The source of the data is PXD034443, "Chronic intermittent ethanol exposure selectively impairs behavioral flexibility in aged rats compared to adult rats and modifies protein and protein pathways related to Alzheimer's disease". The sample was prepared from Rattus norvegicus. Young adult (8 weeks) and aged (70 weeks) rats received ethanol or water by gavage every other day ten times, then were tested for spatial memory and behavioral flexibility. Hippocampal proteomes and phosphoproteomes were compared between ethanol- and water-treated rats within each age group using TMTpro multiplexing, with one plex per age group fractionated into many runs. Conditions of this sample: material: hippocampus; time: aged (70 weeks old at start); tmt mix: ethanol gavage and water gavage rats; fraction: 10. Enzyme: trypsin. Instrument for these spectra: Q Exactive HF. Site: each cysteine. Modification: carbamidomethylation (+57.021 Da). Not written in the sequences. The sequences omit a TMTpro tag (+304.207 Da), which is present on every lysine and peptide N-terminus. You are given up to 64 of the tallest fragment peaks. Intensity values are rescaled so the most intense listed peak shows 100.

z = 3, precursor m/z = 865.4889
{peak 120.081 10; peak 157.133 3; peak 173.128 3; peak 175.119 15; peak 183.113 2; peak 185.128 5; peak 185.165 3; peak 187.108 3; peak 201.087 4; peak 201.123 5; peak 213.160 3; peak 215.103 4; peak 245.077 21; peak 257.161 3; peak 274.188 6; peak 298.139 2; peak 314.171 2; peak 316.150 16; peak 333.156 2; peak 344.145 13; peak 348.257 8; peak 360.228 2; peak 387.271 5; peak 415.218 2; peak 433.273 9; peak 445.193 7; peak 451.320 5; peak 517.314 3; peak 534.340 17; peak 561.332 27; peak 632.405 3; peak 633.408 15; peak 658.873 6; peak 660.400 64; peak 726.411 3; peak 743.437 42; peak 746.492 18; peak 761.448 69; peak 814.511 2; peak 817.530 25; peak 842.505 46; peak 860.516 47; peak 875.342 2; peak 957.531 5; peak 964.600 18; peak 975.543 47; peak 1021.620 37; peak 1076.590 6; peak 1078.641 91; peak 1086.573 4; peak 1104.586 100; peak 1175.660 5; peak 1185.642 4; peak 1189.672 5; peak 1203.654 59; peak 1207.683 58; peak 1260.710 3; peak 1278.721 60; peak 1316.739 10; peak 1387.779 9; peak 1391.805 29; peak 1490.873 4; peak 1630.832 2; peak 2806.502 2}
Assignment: QQVTVDEVLAEGGFALVFLVR (99%)
Theoretical neutral mass: 2593.4440 Da
Cleavages seen: 20 of 20
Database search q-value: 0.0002
Precursor neutral mass: 2593.445 Da
Interpreted peaks: 120.081 immonium F; 157.133 int. LA-CO; 173.128 int. VT-CO; 175.119 y(1); 183.113 int. VT-H2O; 185.128 int. LA; 185.165 int. VL-CO; 187.108 int. VD-CO; 201.087 int. AE; 201.123 int. VT; 213.160 int. VL; 215.103 int. VD; 245.077 int. DE; 257.161 y(2)-NH3; 274.188 y(2); 298.139 int. TVD-H2O; 314.171 int. LAE; 316.150 int. TVD; 333.156 int. GGFA; 344.145 int. VDE; 360.228 int. LVF; 387.271 y(3); 415.218 int. VTVD; 433.273 b(1); 445.193 int. TVDE; 517.314 y(4)-NH3; 534.340 y(4); 561.332 b(2); 632.405 a(3); 633.408 y(5); 660.400 b(3); 743.437 b(4)-H2O; 746.492 y(6); 761.448 b(4); 817.530 y(7); 842.505 b(5)-H2O; 860.516 b(5); 957.531 b(6)-H2O; 964.600 y(8); 975.543 b(6); 1021.620 y(9); 1076.590 a(7); 1078.641 y(10); 1086.573 b(7)-H2O; 1104.586 b(7); 1175.660 a(8); 1185.642 b(8)-H2O; 1189.672 y(11)-H2O; 1203.654 b(8); 1207.683 y(11); 1260.710 y(12)-H2O; 1278.721 y(12); 1316.739 b(9); 1387.779 b(10); 1391.805 y(13); 1490.873 y(14)